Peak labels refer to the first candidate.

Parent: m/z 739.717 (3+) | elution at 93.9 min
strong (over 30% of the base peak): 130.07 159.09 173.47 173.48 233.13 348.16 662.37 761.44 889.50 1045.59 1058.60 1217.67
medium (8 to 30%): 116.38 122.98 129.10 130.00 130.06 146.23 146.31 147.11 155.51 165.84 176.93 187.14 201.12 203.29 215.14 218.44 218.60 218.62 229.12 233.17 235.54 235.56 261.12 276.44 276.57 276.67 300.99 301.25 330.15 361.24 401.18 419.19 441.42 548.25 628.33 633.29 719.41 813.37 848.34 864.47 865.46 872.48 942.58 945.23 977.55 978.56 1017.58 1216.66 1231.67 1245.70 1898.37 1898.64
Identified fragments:
y1 +K	147.11
y6	662.37
y7 +V	761.44
y8 +Q	889.50
y10 +GV	1045.59
y11 +W	1231.67
b2 +TL	215.14
b6	628.33
y1-H2O	129.10
y8-NH3	872.48
a2	187.14
imm W	159.09
Peptide call: TLLDGQTEQWGVQVSSVELK (confidence 0.90)
Chemical formula: C97H157N25O34
Calculated mass: 2216.1325 Da
Matched intensity: 25%
Backbone bonds with an ion: 8 of 19
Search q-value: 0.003
From protein: SPFH domain/Band 7 family protein (DVU_3355, Q725R9)
Taxon: Nitratidesulfovibrio vulgaris
Precursor neutral mass: 2216.129 Da
Residues whose order the peaks leave open: T1-L2, L3-Q6, T7-Q9, G11-V12, S15-L19

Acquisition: Biological source: Nitratidesulfovibrio vulgaris str. Hildenborough. Recorded for this sample: strain: Hildenborough DSM 644; material: whole cell pellet; treatment: no sulfamethoxazole; dose: 0 µM; medium: hydrogen, acetate, sulfate; time: day 31, late stationary phase; extract: tryptic digest of crude extract. Digested with trypsin. Recorded with HCD fragmentation (instrument: Orbitrap Fusion).